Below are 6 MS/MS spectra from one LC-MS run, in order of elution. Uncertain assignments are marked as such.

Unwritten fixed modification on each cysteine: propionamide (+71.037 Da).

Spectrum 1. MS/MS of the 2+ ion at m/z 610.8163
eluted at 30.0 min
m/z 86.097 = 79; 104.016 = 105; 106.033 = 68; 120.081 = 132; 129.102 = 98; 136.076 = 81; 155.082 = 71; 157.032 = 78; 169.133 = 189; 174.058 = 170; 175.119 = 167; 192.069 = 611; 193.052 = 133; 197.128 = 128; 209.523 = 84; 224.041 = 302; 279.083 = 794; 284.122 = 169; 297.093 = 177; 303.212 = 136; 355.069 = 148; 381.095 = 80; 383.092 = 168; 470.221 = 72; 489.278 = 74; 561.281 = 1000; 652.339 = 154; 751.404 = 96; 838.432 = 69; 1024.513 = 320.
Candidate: unidentified

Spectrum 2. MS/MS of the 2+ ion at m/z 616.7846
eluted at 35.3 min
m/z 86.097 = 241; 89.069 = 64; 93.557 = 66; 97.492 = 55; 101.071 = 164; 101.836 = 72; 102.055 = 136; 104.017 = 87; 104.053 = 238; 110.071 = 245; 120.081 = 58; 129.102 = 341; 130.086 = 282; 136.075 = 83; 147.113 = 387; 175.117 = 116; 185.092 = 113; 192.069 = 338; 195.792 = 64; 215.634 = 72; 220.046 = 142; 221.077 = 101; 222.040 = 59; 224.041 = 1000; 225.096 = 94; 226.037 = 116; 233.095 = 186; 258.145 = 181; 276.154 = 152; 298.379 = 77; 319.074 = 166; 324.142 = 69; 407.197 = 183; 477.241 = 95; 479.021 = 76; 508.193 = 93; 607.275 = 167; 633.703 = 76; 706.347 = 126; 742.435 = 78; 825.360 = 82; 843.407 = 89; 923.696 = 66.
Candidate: no reliable match

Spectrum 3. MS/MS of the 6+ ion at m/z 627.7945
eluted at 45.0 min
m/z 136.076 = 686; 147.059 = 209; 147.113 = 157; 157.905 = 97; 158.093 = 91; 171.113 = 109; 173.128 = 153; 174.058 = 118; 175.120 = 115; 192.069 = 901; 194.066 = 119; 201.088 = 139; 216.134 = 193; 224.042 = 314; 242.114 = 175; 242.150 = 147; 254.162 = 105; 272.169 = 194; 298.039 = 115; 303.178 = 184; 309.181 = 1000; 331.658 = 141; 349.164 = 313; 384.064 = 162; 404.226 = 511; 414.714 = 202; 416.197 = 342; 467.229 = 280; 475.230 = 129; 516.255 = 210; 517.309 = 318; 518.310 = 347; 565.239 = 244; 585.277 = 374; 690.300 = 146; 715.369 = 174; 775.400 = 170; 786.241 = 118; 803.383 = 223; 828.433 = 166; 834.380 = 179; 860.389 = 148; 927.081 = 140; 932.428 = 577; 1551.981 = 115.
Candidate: unassigned

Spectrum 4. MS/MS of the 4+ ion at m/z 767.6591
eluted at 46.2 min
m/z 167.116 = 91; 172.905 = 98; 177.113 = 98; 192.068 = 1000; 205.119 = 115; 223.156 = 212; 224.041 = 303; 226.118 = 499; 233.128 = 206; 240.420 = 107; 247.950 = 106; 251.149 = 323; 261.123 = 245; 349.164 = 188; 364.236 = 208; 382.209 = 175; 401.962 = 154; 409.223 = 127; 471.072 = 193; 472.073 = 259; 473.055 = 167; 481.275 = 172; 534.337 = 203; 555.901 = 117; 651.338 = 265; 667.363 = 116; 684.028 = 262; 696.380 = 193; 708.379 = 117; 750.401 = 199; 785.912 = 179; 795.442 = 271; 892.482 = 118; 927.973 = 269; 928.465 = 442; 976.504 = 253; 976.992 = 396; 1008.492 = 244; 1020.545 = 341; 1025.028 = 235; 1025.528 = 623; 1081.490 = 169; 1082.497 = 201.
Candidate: none found

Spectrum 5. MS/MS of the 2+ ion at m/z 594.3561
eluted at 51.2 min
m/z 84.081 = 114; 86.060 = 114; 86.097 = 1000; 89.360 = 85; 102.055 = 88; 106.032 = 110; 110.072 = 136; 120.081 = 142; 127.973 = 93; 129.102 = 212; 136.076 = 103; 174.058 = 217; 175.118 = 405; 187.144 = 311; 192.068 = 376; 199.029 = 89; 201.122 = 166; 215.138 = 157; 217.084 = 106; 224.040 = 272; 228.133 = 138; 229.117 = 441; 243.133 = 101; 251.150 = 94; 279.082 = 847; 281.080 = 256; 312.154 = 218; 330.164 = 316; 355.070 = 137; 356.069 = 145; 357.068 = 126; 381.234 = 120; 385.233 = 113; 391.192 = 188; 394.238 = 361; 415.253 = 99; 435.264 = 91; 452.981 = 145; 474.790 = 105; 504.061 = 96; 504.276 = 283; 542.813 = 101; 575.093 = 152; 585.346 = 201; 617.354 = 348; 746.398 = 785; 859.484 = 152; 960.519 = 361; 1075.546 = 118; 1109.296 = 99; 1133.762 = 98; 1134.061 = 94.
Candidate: no confident match

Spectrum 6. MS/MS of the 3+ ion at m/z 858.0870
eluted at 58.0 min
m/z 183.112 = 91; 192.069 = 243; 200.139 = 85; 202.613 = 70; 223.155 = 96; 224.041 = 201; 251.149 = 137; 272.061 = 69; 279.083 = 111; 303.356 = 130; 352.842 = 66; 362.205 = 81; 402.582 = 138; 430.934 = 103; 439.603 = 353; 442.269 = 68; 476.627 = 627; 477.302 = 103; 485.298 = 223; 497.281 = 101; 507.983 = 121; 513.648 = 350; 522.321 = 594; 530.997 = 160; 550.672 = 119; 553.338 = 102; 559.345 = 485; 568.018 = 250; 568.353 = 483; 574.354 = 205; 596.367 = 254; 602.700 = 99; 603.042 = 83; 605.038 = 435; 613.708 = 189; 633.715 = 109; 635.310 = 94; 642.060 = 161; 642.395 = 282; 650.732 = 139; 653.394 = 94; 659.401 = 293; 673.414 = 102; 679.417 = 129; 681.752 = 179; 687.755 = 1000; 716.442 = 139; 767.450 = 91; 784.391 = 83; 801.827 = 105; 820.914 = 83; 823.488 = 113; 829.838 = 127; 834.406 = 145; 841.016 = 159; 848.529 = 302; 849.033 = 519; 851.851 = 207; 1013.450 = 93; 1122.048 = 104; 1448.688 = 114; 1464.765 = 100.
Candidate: unidentified

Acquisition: This sample is of Mus musculus origin. Conditions of this sample: strain: NIH-3T3; material: fibroblast cells; treatment: retroviral transduction of ARHGAP36-LAP; time: 24 hours after transduction; medium: DMEM with 10% calf serum; extract: LAP tandem affinity purification (anti-GFP and S-protein beads), on-bead digest. Enzyme used for proteolysis: trypsin.